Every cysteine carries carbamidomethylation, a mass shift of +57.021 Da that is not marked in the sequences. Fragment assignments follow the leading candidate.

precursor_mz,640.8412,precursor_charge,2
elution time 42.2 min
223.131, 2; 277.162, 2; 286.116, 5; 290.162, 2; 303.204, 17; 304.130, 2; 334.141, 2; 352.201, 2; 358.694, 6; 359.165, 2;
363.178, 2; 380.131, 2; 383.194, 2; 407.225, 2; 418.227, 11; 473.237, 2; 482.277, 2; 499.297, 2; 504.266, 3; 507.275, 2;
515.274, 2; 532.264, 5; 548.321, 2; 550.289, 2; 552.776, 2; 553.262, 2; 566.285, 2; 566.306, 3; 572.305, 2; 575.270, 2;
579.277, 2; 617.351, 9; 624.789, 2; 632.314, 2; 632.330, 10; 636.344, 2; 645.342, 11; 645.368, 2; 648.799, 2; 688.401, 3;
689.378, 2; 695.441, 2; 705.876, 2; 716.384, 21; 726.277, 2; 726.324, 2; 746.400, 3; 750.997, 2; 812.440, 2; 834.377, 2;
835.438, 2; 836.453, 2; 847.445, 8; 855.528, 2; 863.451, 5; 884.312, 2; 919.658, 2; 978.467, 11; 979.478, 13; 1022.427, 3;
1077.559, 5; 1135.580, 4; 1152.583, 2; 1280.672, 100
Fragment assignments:
| m/z | ion |
|---|---|
| 303.204 | y3+ |
| 636.344 | y6+ |
| 418.227 | b4+ |
| 532.264 | b5+ |
| 645.342 | b6+ |
| 716.384 | b7+ |
| 358.694 | b7++ |
| 863.451 | b8+ |
| 978.467 | b9+ |
| 1077.559 | b10+ |
| 504.266 | a5+ |
| 617.351 | a6+ |
| 632.330 | parent-NH3++ |
| 1280.672 | parent+ |
| 334.141 | internal-AFD |
| 979.478 | b9+ isotope |
Peptide call: RGFGNIAFDVGK
Certainty: firm, 99%
Calculated mass: 1279.6673 Da; Explained intensity: 68%; Bonds covered: 7 of 11; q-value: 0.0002; Measured neutral mass: 1279.668 Da; Residues the ladder does not order: R1-G4, G11-K12

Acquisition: The study characterises the host–parasite interface between Ligula intestinalis plerocercoids and their fish host, the common bream. Proteomes of tegumental washes from the parasite surface and of body cavity washes from infected and uninfected bream were compared, with each sample run in duplicate. Sample conditions: extract: PBS wash with protease inhibitors. Digest: trypsin. The instrument was timsTOF Pro.